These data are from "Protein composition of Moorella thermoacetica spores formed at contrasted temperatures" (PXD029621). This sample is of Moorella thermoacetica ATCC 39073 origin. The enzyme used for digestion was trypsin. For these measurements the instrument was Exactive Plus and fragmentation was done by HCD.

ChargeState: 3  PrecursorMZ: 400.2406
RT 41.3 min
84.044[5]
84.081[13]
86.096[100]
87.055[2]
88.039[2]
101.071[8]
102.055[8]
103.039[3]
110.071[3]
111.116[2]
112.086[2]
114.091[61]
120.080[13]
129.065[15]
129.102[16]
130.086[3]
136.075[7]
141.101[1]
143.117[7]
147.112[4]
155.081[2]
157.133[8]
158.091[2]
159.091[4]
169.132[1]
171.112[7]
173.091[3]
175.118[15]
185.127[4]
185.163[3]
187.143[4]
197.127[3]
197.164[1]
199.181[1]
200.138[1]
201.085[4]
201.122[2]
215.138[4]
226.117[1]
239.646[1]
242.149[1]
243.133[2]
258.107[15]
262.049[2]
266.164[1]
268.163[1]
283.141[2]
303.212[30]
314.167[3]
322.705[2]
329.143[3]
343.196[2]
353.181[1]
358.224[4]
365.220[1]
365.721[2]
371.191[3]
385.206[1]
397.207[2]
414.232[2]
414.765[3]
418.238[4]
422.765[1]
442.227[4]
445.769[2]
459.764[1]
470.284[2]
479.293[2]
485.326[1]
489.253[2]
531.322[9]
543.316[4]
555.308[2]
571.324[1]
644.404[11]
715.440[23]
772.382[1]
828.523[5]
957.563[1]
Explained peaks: 175.118 is y1 | 303.212 is y2 | 418.238 is y3 | 531.322 is y4 | 266.164 is y4^2 | 644.404 is y5 | 322.705 is y5^2 | 715.440 is y6 | 358.224 is y6^2 | 828.523 is y7 | 414.765 is y7^2 | 957.563 is y8 | 543.316 is y10^2 | 171.112 is b2 | 242.149 is b3 | 371.191 is b4 | 555.308 is b6 | 158.091 is y1-NH3 | 470.284 is y8-H2O^2 | 353.181 is b4-H2O | 143.117 is a2 | 343.196 is a4 | 101.071 is internal GA-CO | 129.065 is internal GA | 157.133 is internal IA-CO | 173.091 is internal AE-CO | 185.127 is internal IA | 201.085 is internal AE | 215.138 is internal EI-CO | 243.133 is internal EI | 258.107 is internal GAE | 314.167 is internal AEI | 385.206 is internal AEIA | 84.044 is Imm-E-H2O | 84.081 is Imm-K-NH3 | 86.096 is Imm-L/I | 88.039 is Imm-D | 102.055 is Imm-E | 112.086 is Imm-R-NH3
Putative IDs:
1. IGAEIAIIDKR, probability 90%
Mods: none | Mass error: -6.8 ppm | Explained intensity: 66%